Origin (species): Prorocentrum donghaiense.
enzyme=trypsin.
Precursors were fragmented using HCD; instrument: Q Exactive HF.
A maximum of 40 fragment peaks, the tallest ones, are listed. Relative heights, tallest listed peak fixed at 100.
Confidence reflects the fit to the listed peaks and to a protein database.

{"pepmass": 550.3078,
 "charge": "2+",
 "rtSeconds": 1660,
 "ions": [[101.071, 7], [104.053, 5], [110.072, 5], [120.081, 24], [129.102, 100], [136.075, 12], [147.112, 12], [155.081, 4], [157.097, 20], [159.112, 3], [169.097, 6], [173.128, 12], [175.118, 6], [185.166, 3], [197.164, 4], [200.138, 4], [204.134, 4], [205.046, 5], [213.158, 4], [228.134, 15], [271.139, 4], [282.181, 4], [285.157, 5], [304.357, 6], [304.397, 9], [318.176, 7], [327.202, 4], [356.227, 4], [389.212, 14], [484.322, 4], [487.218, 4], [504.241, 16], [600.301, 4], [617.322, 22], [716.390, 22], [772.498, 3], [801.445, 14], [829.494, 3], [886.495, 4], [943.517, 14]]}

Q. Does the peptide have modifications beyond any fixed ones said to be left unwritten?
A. Nope.

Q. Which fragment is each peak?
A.
ion	m/z
a2	129.102
y1	147.112
b2	157.097
int(LV-CO)	185.166
y2	204.134
int(LV)	213.158
int(GGL)	228.134
b4	271.139
y3	318.176
int(VGGL)	327.202
y4	389.212
y5-NH3	487.218
y5	504.241
y6-NH3	600.301
y6	617.322
y7	716.390
y9	886.495
y10	943.517

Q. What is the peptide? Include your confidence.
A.
1. GVGGLVLDANGK (prob. 0.99)

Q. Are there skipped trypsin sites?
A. There are none.

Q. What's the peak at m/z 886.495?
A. m/z: 886.495 | Ion: y9 | Description: the last 9 residues (GLVLDANGK), charge 1+

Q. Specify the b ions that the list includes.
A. b2 and b4.